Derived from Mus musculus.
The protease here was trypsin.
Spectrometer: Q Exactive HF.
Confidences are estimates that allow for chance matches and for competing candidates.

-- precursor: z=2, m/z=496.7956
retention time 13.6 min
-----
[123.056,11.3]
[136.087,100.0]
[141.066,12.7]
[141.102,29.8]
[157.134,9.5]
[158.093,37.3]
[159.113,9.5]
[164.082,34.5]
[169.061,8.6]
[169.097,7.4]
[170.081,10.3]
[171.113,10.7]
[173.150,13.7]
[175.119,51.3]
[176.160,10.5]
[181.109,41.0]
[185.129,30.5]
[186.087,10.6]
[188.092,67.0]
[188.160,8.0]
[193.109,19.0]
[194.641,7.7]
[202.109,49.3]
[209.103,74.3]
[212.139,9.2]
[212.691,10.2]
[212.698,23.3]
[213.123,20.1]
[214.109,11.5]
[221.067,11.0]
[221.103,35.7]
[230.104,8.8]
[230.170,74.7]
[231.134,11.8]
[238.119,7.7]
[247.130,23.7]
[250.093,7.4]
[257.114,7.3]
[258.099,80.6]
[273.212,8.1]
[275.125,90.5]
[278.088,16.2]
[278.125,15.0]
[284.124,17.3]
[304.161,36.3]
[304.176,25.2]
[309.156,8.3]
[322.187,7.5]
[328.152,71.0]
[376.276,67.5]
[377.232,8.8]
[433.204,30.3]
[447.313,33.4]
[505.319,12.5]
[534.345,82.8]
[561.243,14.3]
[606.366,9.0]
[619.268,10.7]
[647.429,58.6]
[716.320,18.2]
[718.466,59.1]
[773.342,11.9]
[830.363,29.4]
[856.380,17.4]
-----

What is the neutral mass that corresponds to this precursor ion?
991.577 Da, found by subtracting 1.00728 from the m/z and multiplying the difference by 2.

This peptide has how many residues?
7 amino acid residues.

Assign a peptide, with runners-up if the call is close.
HHAISAK(tmt)
Confidence in the match: high

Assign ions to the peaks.
y1 +K(tmt) 376.28
y2 +A 447.31
y3 +S 534.35
y4 +I 647.43
y5 +A 718.47
b2 +HH 275.13
b2-H2O 257.11
b3-H2O 328.15
a2 247.13
int(HAI) 322.19
whole tag 230.17

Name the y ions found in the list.
y1, y2, y3, y4 and y5.

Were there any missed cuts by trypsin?
None.